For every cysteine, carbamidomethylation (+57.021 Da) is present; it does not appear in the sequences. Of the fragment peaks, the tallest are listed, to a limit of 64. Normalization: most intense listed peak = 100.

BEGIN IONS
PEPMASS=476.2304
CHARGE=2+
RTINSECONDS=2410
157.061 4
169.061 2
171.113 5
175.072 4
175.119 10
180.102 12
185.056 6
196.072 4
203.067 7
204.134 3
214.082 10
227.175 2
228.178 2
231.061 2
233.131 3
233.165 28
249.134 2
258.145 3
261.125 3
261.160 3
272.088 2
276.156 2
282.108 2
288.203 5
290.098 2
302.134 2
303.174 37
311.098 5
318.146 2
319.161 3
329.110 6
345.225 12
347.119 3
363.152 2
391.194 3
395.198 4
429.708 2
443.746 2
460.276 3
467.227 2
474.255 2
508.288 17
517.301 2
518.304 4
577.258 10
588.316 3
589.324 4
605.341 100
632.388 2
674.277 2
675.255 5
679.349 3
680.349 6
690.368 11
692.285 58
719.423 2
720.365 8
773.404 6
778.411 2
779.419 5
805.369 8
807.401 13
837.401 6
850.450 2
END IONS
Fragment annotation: {"y1": 175.119, "y2": 288.203, "y3": 345.225, "y4": 508.288, "y5": 605.341, "y5^2+": 303.174, "y6": 720.365, "y7": 807.401, "b4": 347.119, "y5-17": 588.316, "y7-18^2+": 395.198, "b3-18": 214.082, "b4-18": 329.110, "p-18^2+": 467.227, "internal SS-18": 157.061, "internal GL": 171.113, "internal SS": 175.072, "internal SD-18": 185.056, "internal SD": 203.067, "internal PY-28": 233.131, "internal PY": 261.125, "internal SSD-18": 272.088, "internal SSD": 290.098, "internal PYG": 318.146}
Suggested sequence: GSSDPYGLR
Probability: 99%
Not ruled out: none in contention
Modifications: none | Chemical formula: C40H62N12O15 | Explained intensity: 54% | Cleavages seen: 7 of 8 | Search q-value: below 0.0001 | From protein: Glycine--tRNA ligase beta subunit (glyS, O67898) | Position in protein: 464-472 | Precursor neutral mass: 950.446 Da

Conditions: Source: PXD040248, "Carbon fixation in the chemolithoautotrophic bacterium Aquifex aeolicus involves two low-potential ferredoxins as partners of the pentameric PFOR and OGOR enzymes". Biological source: Aquifex aeolicus. Cleavage enzyme: trypsin. Peptides were fragmented with HCD and the spectra were recorded on Q Exactive.